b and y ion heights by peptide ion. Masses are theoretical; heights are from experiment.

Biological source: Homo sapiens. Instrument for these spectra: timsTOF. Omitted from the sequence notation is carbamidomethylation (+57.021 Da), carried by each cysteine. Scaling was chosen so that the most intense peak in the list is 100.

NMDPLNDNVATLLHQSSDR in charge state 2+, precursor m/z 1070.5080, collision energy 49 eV
361.118 22 b3
377.178 96 y3
592.269 100 y5
729.327 60 y6
842.411 21 y7
1013.436 54 b9
1056.543 74 y9
1127.580 18 y10

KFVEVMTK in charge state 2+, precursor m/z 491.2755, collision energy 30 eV
276.171 40 b2
379.201 35 y3
478.269 22 y4
504.282 58 b4
603.350 35 b5
607.312 43 y5
706.380 100 y6
734.391 18 b6
835.438 28 b7
853.449 74 y7

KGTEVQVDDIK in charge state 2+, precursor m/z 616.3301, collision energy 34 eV
260.197 54 y2
375.224 67 y3
416.214 27 b4
490.251 27 y4
515.282 30 b5
589.319 39 y5
643.341 70 b6
717.378 28 y6
742.409 41 b7
816.446 16 y7
857.436 15 b8
945.489 54 y8
972.463 53 b9
1046.536 27 y9
1085.547 49 b10
1103.558 100 y10

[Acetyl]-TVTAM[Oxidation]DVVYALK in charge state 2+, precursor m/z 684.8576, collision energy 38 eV
260.197 59 y2
494.297 98 y4
593.366 71 y5
677.281 78 b6
692.434 65 y6
807.461 100 y7
875.418 60 b8

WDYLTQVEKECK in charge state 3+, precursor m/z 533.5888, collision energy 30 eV
307.143 42 y2
436.186 33 y3
460.729 41 y7 2+
465.177 34 b3
511.253 66 y8 2+
564.281 22 y4
567.795 100 y9 2+
578.261 20 b4
649.326 28 y10 2+
693.324 71 y5
706.840 38 y11 2+
792.392 42 y6
807.367 28 b6
906.436 14 b7
920.451 28 y7
1021.498 12 y8

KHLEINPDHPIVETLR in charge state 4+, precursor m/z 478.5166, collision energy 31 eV
254.648 3 b4 2+
266.161 12 b2
288.203 7 y2
311.190 4 b5 2+
365.727 4 y6 2+
368.211 4 b6 2+
379.245 19 b3
389.251 27 y3
414.253 12 y7 2+
416.737 3 b7 2+
474.251 7 b8 2+
482.782 17 y8 2+
508.288 35 b4
518.293 44 y4
540.296 8 y9 2+
542.780 5 b9 2+
588.822 20 y10 2+
591.307 5 b10 2+
617.362 69 y5
621.372 14 b5
645.844 4 y11 2+
647.849 4 b11 2+
697.383 2 b12 2+
702.386 4 y12 2+
730.446 33 y6
735.415 14 b6
761.904 1 b13 2+
827.499 100 y7
832.468 2 b7
947.495 5 b8
964.557 13 y8
1079.584 5 y9
1084.553 3 b9
1176.637 2 y10

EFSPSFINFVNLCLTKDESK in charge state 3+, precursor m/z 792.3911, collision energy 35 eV
277.118 52 b2
363.187 47 y3
490.740 56 y8 2+
695.304 32 b6
707.357 56 y6
784.393 77 y13 2+
840.935 71 y14 2+
914.469 56 y15 2+
949.479 100 b16 2+
957.985 37 y16 2+
1006.512 52 y17 2+
1006.993 7 b17 2+
1050.027 48 y18 2+
1123.562 42 y19 2+
1207.599 22 y10

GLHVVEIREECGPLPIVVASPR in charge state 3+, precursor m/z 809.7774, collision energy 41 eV
308.172 73 b3
359.204 15 y3
407.240 61 b4
419.761 38 y8 2+
430.241 33 y4
506.309 44 b5
529.309 9 y5
581.814 29 b10 2+
628.378 27 y6
635.351 23 b6
661.830 45 b11 2+
690.340 24 b12 2+
738.867 94 b13 2+
741.462 21 y7
748.435 11 b7
762.398 19 y14 2+
795.409 46 b14 2+
838.515 72 y8
840.448 42 y15 2+
843.935 22 b15 2+
896.991 38 y16 2+
900.477 33 b16 2+
951.599 30 y9
961.512 23 y17 2+
1011.046 66 y18 2+
1048.651 23 y10
1060.580 100 y19 2+
1105.673 22 y11
1129.110 42 y20 2+
1162.621 32 b10
1394.746 13 y13

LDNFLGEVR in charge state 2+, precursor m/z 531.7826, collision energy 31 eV
274.187 48 y2
343.161 30 b3
460.251 27 y4
490.230 38 b4
573.336 100 y5
720.404 38 y6
789.378 28 b7
834.447 64 y7
949.474 51 y8

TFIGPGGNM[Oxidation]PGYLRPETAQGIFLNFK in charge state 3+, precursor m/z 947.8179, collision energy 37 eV
249.123 93 b2
362.207 71 b3
391.234 78 y6 2+
419.229 33 b4
630.325 50 b7
668.377 11 y5
739.366 59 b14 2+
744.367 38 b8
817.457 80 y14 2+
838.482 28 y7
927.499 71 y16 2+
1212.112 100 y22 2+
1240.623 55 y23 2+